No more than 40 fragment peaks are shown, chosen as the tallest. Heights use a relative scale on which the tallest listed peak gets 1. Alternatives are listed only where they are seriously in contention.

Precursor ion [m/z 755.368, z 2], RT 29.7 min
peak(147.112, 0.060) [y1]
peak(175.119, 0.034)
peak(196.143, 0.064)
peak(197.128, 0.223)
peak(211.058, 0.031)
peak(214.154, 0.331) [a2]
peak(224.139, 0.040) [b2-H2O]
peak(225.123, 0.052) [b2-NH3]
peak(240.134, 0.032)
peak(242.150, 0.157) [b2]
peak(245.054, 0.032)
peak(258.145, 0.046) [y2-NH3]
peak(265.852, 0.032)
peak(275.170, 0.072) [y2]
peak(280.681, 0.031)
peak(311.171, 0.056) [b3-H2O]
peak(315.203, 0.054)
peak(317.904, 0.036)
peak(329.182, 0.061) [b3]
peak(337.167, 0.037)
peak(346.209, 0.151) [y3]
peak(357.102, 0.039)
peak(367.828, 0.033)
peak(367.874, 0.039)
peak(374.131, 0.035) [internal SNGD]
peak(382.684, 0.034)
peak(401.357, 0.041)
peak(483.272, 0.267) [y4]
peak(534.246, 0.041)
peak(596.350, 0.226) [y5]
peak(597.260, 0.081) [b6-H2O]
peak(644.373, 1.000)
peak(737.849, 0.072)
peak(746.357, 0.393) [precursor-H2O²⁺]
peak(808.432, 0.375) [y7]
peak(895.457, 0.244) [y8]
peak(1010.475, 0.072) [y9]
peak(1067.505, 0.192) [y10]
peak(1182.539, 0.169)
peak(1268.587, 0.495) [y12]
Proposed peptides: {"QLSNGDSPDIHAQK": "99%"}
Formula: C62H100N20O24
Calculated monoisotopic mass: 1508.7219 Da
Explained intensity: 62%
Backbone bonds with an ion: 11 of 13
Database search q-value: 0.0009

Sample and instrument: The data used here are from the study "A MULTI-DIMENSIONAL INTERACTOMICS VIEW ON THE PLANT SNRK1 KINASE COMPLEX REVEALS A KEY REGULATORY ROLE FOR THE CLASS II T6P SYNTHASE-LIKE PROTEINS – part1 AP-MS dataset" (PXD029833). Species of origin: Arabidopsis thaliana. The study maps the protein interaction landscape of the plant SnRK1 kinase complex in Arabidopsis. This part holds affinity purification–mass spectrometry runs of GSrhino-tagged SnRK1 subunits and interactors, expressed in cell cultures or seedlings, with some experiments using DSP cross-linking or digitonin. The peptides result from digestion with trypsin.